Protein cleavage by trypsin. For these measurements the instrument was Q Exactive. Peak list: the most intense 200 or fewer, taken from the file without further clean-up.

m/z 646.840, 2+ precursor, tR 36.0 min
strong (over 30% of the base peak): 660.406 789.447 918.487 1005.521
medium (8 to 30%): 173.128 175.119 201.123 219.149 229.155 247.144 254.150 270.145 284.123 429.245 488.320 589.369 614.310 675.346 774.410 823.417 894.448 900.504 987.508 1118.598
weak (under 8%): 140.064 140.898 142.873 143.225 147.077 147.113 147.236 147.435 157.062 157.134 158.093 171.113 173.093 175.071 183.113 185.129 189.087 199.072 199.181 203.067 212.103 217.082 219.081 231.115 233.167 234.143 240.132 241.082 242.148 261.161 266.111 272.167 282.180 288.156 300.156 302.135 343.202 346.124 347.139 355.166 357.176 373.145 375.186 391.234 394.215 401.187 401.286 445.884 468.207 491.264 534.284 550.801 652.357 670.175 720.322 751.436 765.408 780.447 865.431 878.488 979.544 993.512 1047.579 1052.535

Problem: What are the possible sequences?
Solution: SSLSEEATSLLR, 0.99

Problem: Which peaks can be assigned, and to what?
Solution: y(9)+ 1005.521 | y(8)+ 918.487 | y(7)+ 789.447 | y(6)+ 660.406 | b(3)-H2O+ 270.145 | y(5)+ 589.369 | y(4)+ 488.320 | y(1)+ 175.119 | y(9)-H2O+ 987.508 | internal SL 201.123 | y(10)+ 1118.598 | internal SL-CO 173.128 | internal EAT-H2O 284.123 | b(2)+ 175.071 | internal SE 217.082 | y(3)+ 401.286 | b(4)-H2O+ 357.176 | internal EAT 302.135 | b(3)+ 288.156 | b(2)-H2O+ 157.062 | internal SL-H2O 183.113 | a(2)+ 147.077 | internal SEE 346.124 | internal SE-H2O 199.072 | y(10)-H2O++ 550.801 | b(4)+ 375.186 | internal TS 189.087 | y(1)-NH3+ 158.093 | internal AT 173.093

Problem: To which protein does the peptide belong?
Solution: DNA primase (POLA3, F4JZZ1), residues 295 to 306 (shared; other genes: 4).

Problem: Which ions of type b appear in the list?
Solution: b2, b3 and b4.

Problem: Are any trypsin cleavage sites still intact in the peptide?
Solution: Zero missed sites.

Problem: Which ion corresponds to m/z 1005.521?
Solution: The annotation at m/z 1005.521 is y(9)+, which stands for the last 9 residues (SEEATSLLR), charge 1+.